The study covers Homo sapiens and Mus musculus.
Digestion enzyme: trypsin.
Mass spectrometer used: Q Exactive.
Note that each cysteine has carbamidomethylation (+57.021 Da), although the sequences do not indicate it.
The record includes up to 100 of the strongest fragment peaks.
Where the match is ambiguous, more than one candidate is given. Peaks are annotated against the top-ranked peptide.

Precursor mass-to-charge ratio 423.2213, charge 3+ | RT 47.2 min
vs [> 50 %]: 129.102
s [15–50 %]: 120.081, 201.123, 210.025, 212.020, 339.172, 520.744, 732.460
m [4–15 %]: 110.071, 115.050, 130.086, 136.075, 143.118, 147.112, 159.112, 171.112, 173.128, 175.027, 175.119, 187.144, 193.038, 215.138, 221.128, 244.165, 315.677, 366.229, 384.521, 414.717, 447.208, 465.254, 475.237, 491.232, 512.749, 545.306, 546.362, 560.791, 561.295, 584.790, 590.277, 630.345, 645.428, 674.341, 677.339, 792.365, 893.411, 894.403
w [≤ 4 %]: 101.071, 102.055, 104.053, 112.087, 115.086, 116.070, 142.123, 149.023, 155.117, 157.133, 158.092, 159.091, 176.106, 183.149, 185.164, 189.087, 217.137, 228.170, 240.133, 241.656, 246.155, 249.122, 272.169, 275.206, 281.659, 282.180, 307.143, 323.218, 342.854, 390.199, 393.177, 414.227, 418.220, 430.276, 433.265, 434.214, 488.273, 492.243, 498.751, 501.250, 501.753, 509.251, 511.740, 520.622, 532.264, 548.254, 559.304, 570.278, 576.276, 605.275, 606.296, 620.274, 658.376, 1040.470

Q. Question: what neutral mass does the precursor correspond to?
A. The m/z less the proton mass (1.00728), all multiplied by 3, is 1266.642 Da.

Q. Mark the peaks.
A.
m/z 147.11: y1 +K
m/z 307.14: y2 +C
m/z 281.66: y4^2+ +RV
m/z 677.34: y5 +D
m/z 339.17: y5^2+
m/z 792.37: y6 +D
m/z 893.41: y7 +T
m/z 447.21: y7^2+
m/z 1040.47: y8 +F
m/z 520.74: y8^2+
m/z 584.79: y9^2+ +K
m/z 390.20: y9^3+
m/z 228.17: b2 +VK
m/z 129.10: y1-18
m/z 130.09: y1-17
m/z 511.74: y8-18^2+
m/z 576.28: y9-17^2+
m/z 492.24: KFTD internal
m/z 112.09: imm. R-17
m/z 120.08: imm. F

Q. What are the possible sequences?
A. VKFTDDRVCK (prob. 99%)